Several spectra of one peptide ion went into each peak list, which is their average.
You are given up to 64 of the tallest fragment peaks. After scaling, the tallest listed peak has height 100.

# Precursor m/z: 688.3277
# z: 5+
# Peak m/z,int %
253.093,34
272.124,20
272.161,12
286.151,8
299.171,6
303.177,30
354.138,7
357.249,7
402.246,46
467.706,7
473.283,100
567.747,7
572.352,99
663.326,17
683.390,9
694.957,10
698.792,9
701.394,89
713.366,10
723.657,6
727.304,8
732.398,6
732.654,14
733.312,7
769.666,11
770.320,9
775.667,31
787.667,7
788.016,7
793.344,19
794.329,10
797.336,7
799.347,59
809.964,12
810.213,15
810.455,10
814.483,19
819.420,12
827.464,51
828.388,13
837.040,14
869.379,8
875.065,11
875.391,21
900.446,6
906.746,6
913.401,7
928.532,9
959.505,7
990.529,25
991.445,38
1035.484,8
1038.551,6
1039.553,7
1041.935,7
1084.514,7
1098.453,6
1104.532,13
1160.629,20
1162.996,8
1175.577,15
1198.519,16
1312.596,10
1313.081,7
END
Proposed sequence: DHTSDQLHAEFDGKENEELEALN(deam)IEVAVAGR (confidence 90%) or DHTSDQLHAEFDGKEN(deam)EELEALNIEVAVAGR (confidence 5%)
Positional isomers that this scan does not fully resolve.
Mods: deamidation on N23 | Elemental formula: C145H225N41O56 | Calculated monoisotopic mass: 3436.6019 Da | Share of listed intensity explained: 58% | Cleavages seen: 18 of 30 | Protein match: Lysine--tRNA ligase (lysS, P0A8N3) | Residues: 43-73 | Residues whose order the peaks leave open: D1-H2, S4-L7, A9-E10, F11-D12, K14-E18, A29-R31
Fragment assignments (top candidate):
253.093 → b2
286.151 → y3-NH3
299.171 → int. AVAG
303.177 → y3
354.138 → b3
402.246 → y4
467.706 → b8++
473.283 → y5
567.747 → b10++
572.352 → y6
683.390 → y7-H2O
694.957 → b18+++
698.792 → b12++
701.394 → y7
727.304 → b13++
732.654 → b19+++
775.667 → b20+++
797.336 → b7
799.347 → b21+++
814.483 → y8
837.040 → b22+++
875.391 → b23+++
1041.935 → b18++
1162.996 → b20++
1198.519 → b21++

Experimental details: Source species: Escherichia coli. Precursors were fragmented using HCD.